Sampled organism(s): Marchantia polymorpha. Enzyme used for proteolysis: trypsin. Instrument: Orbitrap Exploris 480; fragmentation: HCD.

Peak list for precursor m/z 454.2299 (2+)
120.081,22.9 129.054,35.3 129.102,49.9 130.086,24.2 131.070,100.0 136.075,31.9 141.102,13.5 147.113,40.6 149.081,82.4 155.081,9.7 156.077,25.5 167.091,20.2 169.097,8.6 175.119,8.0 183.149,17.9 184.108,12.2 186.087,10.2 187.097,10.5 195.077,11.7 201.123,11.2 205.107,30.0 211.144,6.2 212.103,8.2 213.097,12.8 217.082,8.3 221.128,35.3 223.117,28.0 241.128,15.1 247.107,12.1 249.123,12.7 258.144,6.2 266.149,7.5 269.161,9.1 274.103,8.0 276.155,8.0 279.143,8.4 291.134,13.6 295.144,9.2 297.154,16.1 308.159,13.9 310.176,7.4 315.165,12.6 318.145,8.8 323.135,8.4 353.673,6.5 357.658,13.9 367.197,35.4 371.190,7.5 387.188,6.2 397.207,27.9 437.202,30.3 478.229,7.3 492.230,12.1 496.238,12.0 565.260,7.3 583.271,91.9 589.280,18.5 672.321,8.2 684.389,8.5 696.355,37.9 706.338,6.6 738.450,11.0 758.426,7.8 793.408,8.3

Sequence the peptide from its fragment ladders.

The precursor at m/z 454.2299, charge 2+, has a neutral mass of 906.445 Da.

Take water plus a proton (19.018) as the start and read the y series from the C-terminus:
y1 147.113: +128.095 = K
y2 310.176: +163.063 = Y
y3 367.197: +57.021 = G
y4 496.238: +129.041 = E
y5 583.271: +87.033 = S
y6 696.355: +113.084 = L/I
y7 793.408: +97.053 = P
Whole peptide (MH+) minus the last y ion: 114.04 = N

Match = NPLSEGYK, mass (calc.) = 906.445 Da. The mass differences alone cannot distinguish L from I.

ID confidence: 0.99
Fragment assignments:
ion	m/z
y1	147.113
y2	310.176
y3	367.197
y4	496.238
y5	583.271
y6	696.355
y7	793.408
y7++	397.207
b2	212.103
y1-H2O	129.102
y1-NH3	130.086
y4-H2O	478.229
y5-H2O	565.260
b2-NH3	195.077
b3-NH3	308.159
a2	184.108
SEG internal	274.103
LSEG internal	387.188
imm. Y	136.075